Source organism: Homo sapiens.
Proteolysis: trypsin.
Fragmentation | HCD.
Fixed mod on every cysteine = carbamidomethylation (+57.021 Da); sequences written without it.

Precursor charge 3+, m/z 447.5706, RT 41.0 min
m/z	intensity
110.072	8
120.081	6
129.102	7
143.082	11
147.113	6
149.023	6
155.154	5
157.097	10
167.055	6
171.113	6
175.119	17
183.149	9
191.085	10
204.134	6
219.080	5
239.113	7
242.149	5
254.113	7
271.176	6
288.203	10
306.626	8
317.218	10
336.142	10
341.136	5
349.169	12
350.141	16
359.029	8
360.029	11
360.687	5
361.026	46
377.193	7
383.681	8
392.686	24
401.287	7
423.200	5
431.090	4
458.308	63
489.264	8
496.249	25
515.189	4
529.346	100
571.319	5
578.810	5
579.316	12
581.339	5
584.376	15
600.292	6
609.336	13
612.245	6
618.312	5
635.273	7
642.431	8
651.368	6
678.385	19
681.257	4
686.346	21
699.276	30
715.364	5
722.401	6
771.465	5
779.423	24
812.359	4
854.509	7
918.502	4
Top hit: SPTHM[Oxidation]EIAGLLR - very high
PTMs: oxidation on M5
Elemental formula: C57H97N17O18S
Calculated monoisotopic mass: 1339.6918 Da
Precursor error: -1.4 ppm
Matched intensity: 45%
Bonds covered: 9 of 11
Precursor neutral mass: 1339.690 Da
Order not shown by the fragments: S1-P2, T3-H4
Peak labels:
110.072: immonium H
157.097: a2
171.113: int(GL)
175.119: y1
239.113: int(TH)
242.149: int(IAG)
271.176: y2-NH3
288.203: y2
341.136: b6-H2O++
350.141: b6++
401.287: y3
423.200: b4
458.308: y4
515.189: int(THM[Oxidation]E)
529.346: y5
578.810: y10++
612.245: int(PTHM[Oxidation]E)
635.273: b6-CH4SO
642.431: y6
699.276: b6
771.465: y7
812.359: b7
854.509: y8-CH4SO
918.502: y8